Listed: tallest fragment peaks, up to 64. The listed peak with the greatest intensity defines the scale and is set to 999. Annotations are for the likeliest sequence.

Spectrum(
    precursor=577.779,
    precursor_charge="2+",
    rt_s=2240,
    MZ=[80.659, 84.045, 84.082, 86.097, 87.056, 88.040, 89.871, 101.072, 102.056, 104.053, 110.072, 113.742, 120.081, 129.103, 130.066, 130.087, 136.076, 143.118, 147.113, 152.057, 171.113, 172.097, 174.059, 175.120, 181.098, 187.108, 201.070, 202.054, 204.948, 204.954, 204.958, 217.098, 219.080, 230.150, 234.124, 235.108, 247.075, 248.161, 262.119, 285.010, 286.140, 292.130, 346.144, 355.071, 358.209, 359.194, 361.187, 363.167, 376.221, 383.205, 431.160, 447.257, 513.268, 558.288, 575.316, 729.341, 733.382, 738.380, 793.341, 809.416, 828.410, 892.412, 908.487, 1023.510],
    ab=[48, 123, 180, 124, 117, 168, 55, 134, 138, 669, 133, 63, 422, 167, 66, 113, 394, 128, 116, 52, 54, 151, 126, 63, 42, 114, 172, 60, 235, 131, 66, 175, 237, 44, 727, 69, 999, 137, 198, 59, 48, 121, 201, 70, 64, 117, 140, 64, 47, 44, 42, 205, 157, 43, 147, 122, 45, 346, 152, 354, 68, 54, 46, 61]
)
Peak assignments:
| m/z | ion |
|---|---|
| 147.113 | y1 +K |
| 248.161 | y2 +T |
| 376.221 | y3 +Q |
| 447.257 | y4 +A |
| 575.316 | y5 +Q |
| 738.380 | y6 +Y |
| 809.416 | y7 +A |
| 908.487 | y8 +V |
| 1023.510 | y9 +D |
| 247.075 | b2 +MD |
| 346.144 | b3 +V |
| 129.103 | y1-H2O |
| 130.087 | y1-NH3 |
| 230.150 | y2-H2O |
| 358.209 | y3-H2O |
| 359.194 | y3-NH3 |
| 558.288 | y5-NH3 |
| 219.080 | a2 |
| 143.118 | int VA-CO |
| 171.113 | int VA |
| 235.108 | int AY |
| 286.140 | int DVA |
| 292.130 | int YQ |
| 363.167 | int AYQ |
| 84.045 | immonium Q-NH3 |
| 84.082 | immonium K-NH3 |
| 88.040 | immonium D |
| 101.072 | immonium Q |
| 104.053 | immonium M |
| 136.076 | immonium Y |
Assignment: MDVAYQAQTK - 99%
Modified residues: none
Chemical formula: C49H79N13O17S
Monoisotopic mass: 1153.5438 Da
Backbone bonds with an ion: 9 of 9
Observed mass: 1153.543 Da

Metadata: Protein cleavage by trypsin. Acquired on Q Exactive.